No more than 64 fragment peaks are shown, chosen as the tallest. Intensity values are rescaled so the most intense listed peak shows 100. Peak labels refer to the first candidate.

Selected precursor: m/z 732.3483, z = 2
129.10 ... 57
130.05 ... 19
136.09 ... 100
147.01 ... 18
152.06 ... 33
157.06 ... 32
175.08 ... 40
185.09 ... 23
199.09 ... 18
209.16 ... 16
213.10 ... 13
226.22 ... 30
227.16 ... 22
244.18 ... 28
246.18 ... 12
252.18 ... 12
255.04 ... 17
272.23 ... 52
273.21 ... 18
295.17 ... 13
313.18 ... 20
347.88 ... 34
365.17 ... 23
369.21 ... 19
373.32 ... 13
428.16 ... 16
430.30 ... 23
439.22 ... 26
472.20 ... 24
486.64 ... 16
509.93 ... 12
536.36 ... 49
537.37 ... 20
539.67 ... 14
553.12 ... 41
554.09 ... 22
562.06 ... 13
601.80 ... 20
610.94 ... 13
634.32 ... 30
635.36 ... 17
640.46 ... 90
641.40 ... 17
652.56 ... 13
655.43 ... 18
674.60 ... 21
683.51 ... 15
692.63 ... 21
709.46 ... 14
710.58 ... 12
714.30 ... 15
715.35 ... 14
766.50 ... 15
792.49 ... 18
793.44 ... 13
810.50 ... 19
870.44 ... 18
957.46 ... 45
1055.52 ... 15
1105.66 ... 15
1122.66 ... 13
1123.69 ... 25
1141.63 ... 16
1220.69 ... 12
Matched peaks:
| m/z | ion |
|---|---|
| 175.08 | y1 |
| 272.23 | y2 |
| 373.32 | y3 |
| 430.30 | y4 |
| 640.46 | y6 |
| 1123.69 | y10 |
| 1220.69 | y11 |
| 610.94 | y11(2+) |
| 244.18 | b2 |
| 428.16 | b4 |
| 157.06 | y1-18 |
| 709.46 | y7-98 |
| 810.50 | y8-98 |
| 1122.66 | y11-98 |
| 226.22 | b2-18 |
| 313.18 | a3 |
| 683.51 | prec-98(2+) |
| 641.40 | y6+i |
Top hit: KDPSQTS[+79.9663]PLGTPR 90%; alternatively KDPSQT[+79.9663]SPLGTPR 10%
Elemental formula: C58H99N18O24P; Theoretical neutral mass: 1462.6817 Da; Precursor error: +0.2 ppm; From protein: Pleckstrin homology domain-containing family A member 6 (Plekha6, Q7TQG1); Organism: Mus musculus; Measured neutral mass: 1462.682 Da; Stretches of unproven order: K1-D2, Q5-S7, P8-L9

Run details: Biological source: Mus musculus. Spectrometer: Orbitrap Fusion Lumos. Expect fragment mass errors of up to 0.5 m/z.